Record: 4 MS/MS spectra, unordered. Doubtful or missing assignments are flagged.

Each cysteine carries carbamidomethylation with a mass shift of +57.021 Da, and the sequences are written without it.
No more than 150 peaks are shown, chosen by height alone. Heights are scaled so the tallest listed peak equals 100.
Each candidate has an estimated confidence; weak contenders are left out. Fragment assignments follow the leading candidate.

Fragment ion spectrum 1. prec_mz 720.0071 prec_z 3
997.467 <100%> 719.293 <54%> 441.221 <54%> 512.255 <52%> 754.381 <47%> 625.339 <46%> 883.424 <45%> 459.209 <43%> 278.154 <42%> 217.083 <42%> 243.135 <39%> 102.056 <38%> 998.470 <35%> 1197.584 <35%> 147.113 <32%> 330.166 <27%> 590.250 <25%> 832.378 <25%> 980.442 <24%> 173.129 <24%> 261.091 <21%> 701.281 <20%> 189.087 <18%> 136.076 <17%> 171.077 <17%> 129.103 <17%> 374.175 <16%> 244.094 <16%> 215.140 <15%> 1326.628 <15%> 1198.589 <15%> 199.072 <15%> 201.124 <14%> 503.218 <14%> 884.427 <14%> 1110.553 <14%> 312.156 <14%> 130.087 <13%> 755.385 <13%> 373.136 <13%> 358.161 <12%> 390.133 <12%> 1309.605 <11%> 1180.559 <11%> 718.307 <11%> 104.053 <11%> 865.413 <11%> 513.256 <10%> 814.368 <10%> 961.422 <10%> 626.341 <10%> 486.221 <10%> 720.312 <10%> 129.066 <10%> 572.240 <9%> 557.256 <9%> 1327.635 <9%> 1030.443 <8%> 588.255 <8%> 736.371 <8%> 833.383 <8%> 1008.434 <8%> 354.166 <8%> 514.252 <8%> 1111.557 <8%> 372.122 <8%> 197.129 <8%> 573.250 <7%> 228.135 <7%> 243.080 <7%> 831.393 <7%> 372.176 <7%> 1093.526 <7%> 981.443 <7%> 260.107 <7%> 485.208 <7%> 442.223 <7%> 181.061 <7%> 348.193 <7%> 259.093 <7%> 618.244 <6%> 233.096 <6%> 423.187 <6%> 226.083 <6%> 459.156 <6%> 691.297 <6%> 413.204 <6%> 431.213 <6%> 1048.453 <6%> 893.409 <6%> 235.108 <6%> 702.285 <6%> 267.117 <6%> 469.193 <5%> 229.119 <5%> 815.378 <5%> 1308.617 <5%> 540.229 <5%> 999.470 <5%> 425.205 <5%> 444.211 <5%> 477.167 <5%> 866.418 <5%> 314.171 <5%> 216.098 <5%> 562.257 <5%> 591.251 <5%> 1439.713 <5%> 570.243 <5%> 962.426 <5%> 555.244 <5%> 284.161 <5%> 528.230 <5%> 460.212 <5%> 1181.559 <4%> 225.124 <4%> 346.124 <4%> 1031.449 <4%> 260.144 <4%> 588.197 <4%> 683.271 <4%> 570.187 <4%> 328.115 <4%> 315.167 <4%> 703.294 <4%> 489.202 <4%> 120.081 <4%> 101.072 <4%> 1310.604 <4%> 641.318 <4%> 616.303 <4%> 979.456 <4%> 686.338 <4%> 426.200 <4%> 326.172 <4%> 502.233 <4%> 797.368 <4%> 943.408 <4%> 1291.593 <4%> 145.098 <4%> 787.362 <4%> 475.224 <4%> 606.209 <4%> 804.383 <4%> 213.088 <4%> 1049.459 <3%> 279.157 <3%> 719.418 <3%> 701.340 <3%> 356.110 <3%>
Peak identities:
147.11  y1+ +K
278.15  y2+ +M
441.22  y3+ +Y
512.26  y4+ +A
625.34  y5+ +L
754.38  y6+ +E
883.42  y7+ +E
997.47  y8+ +N
1110.55  y9+ +L
1197.58  y10+ +S
1326.63  y11+ +E
1439.71  y12+ +I
217.08  b2+ +TD
330.17  b3+ +L
459.21  b4+ +E
590.25  b5+ +M
832.38  b7+ +Q(+0.98)I
961.42  b8+ +E
1048.45  b9+ +S
129.10  y1-H2O+
130.09  y1-NH3+
260.14  y2-H2O+
736.37  y6-H2O+
865.41  y7-H2O+
979.46  y8-H2O+
980.44  y8-NH3+
1093.53  y9-NH3+
1180.56  y10-NH3+
1308.62  y11-H2O+
1309.61  y11-NH3+
199.07  b2-H2O+
312.16  b3-H2O+
572.24  b5-H2O+
701.28  b6-H2O+
814.37  b7-H2O+
943.41  b8-H2O+
1030.44  b9-H2O+
189.09  a2+
431.21  a4+
562.26  a5+
804.38  a7+
173.13  int SL-CO
201.12  int SL
215.14  int LE-CO
216.10  int NE-CO
225.12  int LE-H2O
226.08  int NE-H2O
228.14  int LN
229.12  int DL
233.10  int EM-CO
235.11  int AY
243.08  int EM-H2O
243.14  int LE
244.09  int NE
259.09  int EE
261.09  int EM
314.17  int ELA
315.17  int SLN
348.19  int LAY
354.17  int Q(+0.98)IE-H2O
358.16  int DLE
372.12  int EMQ(+0.98)-H2O
372.18  int Q(+0.98)IE
373.14  int NEE
374.18  int LEM
390.13  int EMQ(+0.98)
444.21  int ESLN
486.22  int LNEE
489.20  int DLEM
503.22  int LEMQ(+0.98)
102.06  immonium E
104.05  immonium M
136.08  immonium Y
279.16  y2+ iso1
442.22  y3+ iso1
460.21  b4+ iso1
513.26  y4+ iso1
591.25  b5+ iso1
626.34  y5+ iso1
702.29  b6-H2O+ iso1
703.29  b6-H2O+ iso2
755.39  y6+ iso1
815.38  b7-H2O+ iso1
833.38  b7+ iso1
866.42  y7-H2O+ iso1
884.43  y7+ iso1
962.43  b8+ iso1
981.44  y8-NH3+ iso1
998.47  y8+ iso1
999.47  y8+ iso2
1031.45  b9-H2O+ iso1
1049.46  b9+ iso1
1111.56  y9+ iso1
1181.56  y10-NH3+ iso1
1198.59  y10+ iso1
1310.60  y11-NH3+ iso1
1327.64  y11+ iso1
First choice: TDLEMQ(+0.98)IESLNEELAYMK 0.95
Bonds covered: 16 of 17
Precursor neutral mass: 2156.999 Da

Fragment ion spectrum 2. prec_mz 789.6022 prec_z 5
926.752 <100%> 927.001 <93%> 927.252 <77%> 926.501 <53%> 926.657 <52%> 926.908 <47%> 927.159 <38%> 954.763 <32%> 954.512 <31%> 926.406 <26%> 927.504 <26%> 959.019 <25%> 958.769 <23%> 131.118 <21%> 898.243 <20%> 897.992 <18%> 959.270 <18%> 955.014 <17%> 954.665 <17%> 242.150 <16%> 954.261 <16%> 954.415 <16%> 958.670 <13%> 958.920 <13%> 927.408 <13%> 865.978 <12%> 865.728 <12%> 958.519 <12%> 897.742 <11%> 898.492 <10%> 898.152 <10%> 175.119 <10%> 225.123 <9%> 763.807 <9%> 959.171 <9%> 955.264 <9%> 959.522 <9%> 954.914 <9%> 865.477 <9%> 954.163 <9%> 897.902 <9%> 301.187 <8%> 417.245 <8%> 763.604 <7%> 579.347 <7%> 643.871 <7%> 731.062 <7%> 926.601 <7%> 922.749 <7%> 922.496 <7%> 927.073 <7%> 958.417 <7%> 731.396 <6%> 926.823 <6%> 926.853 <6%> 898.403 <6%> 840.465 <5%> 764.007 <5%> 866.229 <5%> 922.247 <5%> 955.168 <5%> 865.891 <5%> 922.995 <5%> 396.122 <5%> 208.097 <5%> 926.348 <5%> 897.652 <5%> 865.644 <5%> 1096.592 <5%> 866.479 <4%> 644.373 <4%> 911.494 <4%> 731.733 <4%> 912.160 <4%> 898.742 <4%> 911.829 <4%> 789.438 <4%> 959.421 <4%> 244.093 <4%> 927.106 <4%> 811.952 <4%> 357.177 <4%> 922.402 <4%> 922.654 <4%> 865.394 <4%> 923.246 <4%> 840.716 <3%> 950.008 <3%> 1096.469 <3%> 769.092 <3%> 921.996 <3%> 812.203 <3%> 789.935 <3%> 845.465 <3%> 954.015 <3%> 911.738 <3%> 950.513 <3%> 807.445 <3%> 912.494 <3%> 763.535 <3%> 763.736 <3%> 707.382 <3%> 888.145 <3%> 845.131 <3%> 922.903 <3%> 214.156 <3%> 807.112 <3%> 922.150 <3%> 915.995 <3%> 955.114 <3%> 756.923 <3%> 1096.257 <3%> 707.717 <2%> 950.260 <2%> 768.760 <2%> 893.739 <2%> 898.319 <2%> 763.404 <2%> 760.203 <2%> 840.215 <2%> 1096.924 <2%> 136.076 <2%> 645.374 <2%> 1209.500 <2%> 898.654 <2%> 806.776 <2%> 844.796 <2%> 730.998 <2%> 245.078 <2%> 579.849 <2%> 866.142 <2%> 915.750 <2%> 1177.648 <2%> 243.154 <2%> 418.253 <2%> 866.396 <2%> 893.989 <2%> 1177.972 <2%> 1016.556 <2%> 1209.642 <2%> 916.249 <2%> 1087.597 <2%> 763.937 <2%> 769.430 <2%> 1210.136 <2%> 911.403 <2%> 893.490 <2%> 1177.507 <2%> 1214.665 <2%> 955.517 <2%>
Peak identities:
175.12  y1+ +R
417.25  y3+ +LE
242.15  b2+ +LQ
357.18  b3+ +D
225.12  b2-NH3+
214.16  a2+
136.08  immonium Y
243.15  b2+ iso1
First choice: LQDETNLRLEAENNLAAYRQEADEATLARLDLER 0.60; or none of these 0.40
Precursor neutral mass: 3942.975 Da

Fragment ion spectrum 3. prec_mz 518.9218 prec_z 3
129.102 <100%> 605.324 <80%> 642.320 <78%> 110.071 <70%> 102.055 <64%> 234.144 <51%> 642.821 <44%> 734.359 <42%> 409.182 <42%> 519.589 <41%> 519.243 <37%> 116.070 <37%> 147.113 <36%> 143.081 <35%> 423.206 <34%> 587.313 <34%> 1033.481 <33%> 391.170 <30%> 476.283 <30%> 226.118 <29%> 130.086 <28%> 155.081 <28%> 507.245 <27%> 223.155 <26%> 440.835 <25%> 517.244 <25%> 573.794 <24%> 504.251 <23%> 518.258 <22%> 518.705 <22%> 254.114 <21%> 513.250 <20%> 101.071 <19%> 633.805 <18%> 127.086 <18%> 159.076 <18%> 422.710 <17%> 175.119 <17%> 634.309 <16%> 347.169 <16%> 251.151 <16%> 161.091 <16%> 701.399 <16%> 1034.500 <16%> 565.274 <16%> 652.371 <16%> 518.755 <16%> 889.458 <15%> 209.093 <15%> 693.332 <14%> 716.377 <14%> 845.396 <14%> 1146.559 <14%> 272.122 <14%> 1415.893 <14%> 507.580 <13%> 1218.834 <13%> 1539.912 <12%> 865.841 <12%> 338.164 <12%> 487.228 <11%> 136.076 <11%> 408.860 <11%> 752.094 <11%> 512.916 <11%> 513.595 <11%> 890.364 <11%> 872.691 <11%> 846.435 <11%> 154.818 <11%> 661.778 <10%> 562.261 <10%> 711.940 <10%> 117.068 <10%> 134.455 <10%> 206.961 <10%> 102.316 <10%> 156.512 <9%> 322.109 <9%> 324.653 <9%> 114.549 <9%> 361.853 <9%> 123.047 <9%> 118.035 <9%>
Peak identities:
147.11  y1+ +K
234.14  y2+ +S
476.28  y4+ +NK
605.32  y5+ +E
734.36  y6+ +E
1033.48  y9+ +GNQ
517.24  y9++
1146.56  y10+ +I
573.79  y10++
642.32  y11++ +H
272.12  b2+ +(+42.01)-TQ
409.18  b3+ +H
693.33  b6+ +IGN
347.17  b6++
129.10  y1-H2O+
130.09  y1-NH3+
587.31  y5-H2O+
845.40  y7-NH3+
422.71  y7-H2O++
423.21  y7-NH3++
565.27  y10-NH3++
633.81  y11-NH3++
254.11  b2-H2O+
391.17  b3-H2O+
504.25  b4-H2O+
562.26  b5-NH3+
338.16  b6-H2O++
116.07  a1+
512.92  parent-H2O+++
513.25  parent-NH3+++
223.16  int HI-CO
251.15  int HI
101.07  immonium Q
102.06  immonium E
110.07  immonium H
634.31  y11-NH3++ iso1
642.82  y11++ iso1
First choice: (+42.01)-TQHIGNQEENKSK 0.99
Bonds covered: 9 of 12
Source protein: Receptor-type tyrosine-protein phosphatase C (PTPRC, P08575)
Taxon: Homo sapiens
Precursor neutral mass: 1553.744 Da

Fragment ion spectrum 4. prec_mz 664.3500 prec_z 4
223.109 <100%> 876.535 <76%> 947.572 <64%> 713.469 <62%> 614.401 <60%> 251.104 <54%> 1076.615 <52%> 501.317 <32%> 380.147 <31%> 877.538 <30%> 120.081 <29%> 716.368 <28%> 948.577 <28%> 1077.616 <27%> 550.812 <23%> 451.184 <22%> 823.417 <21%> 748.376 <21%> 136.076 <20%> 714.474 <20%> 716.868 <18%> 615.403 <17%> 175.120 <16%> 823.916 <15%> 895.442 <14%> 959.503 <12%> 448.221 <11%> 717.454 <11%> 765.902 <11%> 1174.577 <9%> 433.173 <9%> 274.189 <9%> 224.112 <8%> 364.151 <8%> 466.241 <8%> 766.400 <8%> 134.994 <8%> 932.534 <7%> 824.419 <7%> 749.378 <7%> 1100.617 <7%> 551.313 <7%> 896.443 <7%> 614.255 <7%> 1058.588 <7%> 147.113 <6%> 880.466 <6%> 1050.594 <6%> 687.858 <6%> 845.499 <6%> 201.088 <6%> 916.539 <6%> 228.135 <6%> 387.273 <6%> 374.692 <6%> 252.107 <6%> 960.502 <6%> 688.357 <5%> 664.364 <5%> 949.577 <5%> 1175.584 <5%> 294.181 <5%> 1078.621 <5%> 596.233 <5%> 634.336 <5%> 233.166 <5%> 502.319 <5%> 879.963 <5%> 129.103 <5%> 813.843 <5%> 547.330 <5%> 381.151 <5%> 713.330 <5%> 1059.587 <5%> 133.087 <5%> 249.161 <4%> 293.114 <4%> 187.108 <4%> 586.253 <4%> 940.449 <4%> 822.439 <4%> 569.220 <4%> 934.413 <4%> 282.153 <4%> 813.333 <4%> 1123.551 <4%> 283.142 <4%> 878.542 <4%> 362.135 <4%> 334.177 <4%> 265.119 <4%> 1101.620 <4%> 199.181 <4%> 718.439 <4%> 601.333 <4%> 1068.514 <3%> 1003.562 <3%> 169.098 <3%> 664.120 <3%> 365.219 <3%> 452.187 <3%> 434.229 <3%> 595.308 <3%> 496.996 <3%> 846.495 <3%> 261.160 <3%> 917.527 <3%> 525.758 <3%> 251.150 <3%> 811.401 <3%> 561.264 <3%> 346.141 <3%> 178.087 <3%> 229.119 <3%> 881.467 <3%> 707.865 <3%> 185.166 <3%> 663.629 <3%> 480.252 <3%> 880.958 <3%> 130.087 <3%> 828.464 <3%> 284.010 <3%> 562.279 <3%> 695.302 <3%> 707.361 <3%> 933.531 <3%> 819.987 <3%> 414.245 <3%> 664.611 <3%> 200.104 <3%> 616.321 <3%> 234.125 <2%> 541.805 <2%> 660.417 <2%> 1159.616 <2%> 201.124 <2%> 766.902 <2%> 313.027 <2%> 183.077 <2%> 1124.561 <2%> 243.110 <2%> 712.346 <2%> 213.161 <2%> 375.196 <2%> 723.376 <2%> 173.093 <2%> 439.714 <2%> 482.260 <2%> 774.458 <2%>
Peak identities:
175.12  y1+ +R
274.19  y2+ +V
387.27  y3+ +I
501.32  y4+ +N
614.40  y5+ +L
713.47  y6+ +V
876.54  y7+ +Y
947.57  y8+ +A
1076.62  y9+ +E
334.18  int AYV
346.14  int YEA-H2O
362.14  int SYE-H2O
364.15  int YEA
380.15  int SYE
451.18  int SYEA
120.08  immonium F
136.08  immonium Y
381.15  int SYE iso1
452.19  int SYEA iso1
502.32  y4+ iso1
615.40  y5+ iso1
714.47  y6+ iso1
877.54  y7+ iso1
878.54  y7+ iso2
948.58  y8+ iso1
949.58  y8+ iso2
1077.62  y9+ iso1
1078.62  y9+ iso2
First choice: (+43.01)-TEISFRPNDPKSYEAYVLNIVR 0.90
Bonds covered: 9 of 21
Source protein: Sodium/potassium-transporting ATPase subunit beta-1 (ATP1B1, P05026)
Taxon: Homo sapiens
Precursor neutral mass: 2653.371 Da

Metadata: Species of origin: Homo sapiens. Peptides were generated by digestion with trypsin. Fragment ions were generated by HCD.